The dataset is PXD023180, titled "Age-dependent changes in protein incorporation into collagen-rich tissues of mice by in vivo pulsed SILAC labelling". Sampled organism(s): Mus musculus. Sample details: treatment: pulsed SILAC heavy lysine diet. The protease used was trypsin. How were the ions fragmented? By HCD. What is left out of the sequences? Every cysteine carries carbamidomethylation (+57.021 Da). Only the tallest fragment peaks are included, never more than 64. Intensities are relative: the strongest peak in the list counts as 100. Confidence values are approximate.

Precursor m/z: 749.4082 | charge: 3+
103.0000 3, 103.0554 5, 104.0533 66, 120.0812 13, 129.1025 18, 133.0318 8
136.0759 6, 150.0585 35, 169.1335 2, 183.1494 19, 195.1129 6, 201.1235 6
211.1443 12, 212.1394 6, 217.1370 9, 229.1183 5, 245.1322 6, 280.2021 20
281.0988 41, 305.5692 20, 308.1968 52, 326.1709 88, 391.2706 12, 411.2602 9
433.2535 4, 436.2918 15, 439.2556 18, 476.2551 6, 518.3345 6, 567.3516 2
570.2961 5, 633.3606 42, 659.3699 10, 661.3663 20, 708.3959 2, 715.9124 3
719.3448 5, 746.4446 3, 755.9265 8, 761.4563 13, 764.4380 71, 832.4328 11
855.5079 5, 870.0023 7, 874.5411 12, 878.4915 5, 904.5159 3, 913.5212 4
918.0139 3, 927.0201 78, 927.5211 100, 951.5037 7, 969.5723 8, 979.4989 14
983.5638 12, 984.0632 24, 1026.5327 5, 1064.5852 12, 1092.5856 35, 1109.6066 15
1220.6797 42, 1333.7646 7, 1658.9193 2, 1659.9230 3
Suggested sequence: YLRLDGNFLKPPIPLDLMM
Conf.: almost certain, 99%
Also possible: none in contention
Calculated mass: 2245.2003 Da
Matched intensity: 82%
Cleavages seen: 11 of 18
Protein: Prolargin (Prelp, Q9JK53)
Residues: 350-368
Taxon: Mus musculus
Precursor neutral mass: 2245.203 Da
Order not shown by the fragments: Y1-R3, L4-D5, G6-N7, P12-I13, P14-D16
Identified fragments:
104.0533: imm M
120.0812: imm F
136.0759: imm Y
150.0585: y1
183.1494: PI-28 internal
195.1129: PP internal
201.1235: LD-28 internal
211.1443: PI internal
217.1370: LM-28 internal
229.1183: LD internal
245.1322: LM internal
281.0988: y2
308.1968: PPI internal
326.1709: PLD internal
433.2535: b3
436.2918: LKPP internal
439.2556: IPLD internal
518.3345: PPIPL internal
570.2961: PLDLM internal
633.3606: PPIPLD internal
659.3699: b11^2+
661.3663: b5
719.3448: y6
755.9265: b13-17^2+
764.4380: b13^2+
832.4328: b7
918.0139: b16-18^2+
927.0201: b16^2+
927.5211: b16^2+ M+1
951.5037: a8
979.4989: b8
983.5638: b17^2+
984.0632: b17^2+ M+1
1026.5327: y9
1064.5852: a9
1092.5856: b9
1220.6797: b10